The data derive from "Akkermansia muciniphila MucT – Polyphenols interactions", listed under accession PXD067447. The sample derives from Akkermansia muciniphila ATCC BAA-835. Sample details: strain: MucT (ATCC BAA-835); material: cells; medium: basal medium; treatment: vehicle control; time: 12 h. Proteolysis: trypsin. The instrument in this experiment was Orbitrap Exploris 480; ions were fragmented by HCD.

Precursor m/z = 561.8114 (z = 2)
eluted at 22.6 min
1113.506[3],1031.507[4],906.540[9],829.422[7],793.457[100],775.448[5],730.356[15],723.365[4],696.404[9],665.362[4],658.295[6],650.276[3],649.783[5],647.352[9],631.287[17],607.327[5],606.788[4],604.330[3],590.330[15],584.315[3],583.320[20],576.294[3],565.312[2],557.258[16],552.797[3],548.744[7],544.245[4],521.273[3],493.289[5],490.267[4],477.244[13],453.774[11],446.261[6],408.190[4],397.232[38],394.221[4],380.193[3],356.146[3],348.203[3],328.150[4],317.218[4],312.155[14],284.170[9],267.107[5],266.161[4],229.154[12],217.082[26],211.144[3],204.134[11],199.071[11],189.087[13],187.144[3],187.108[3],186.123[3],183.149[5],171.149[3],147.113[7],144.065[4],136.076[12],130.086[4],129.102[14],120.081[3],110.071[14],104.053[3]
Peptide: DTLPLHELGK
Match probability: 0.99
Mods: none
Calculated mass: 1121.6081 Da
Precursor error: +0.2 ppm
Intensity explained: 66%
Bonds covered: 8 of 9
Order taken from the database: D1-T2
Peak assignments:
* 793.46 = y7
* 397.23 = y7^2
* 217.08 = b2
* 583.32 = y5
* 590.33 = internal PLHEL
* 312.16 = b3-18
* 129.10 = y1-18
* 110.07 = imm H
* 477.24 = internal PLHE
* 189.09 = a2
* 204.13 = y2
* 199.07 = b2-18
* 453.77 = y8^2
* 696.40 = y6
* 906.54 = y8
* 647.35 = internal PLHELG
* 147.11 = y1
* 446.26 = y4
* 775.45 = y7-18
* 183.15 = internal LP-28
* 267.11 = internal HE
* 317.22 = y3
* 130.09 = y1-17
* 380.19 = internal LHE
* 348.20 = internal PLH
* 187.11 = y2-17
* 211.14 = internal LP
* 565.31 = y5-18
Another precursor seems to contribute: KGHAVNYNNDVCVVVSMEHK (4+, m/z 561.52): b2 186.12, y2 284.17, b4 394.22, b5 493.29, b6 607.33, y5 631.29, y6 730.36, y7 829.42, y9 1031.51, b10 1113.51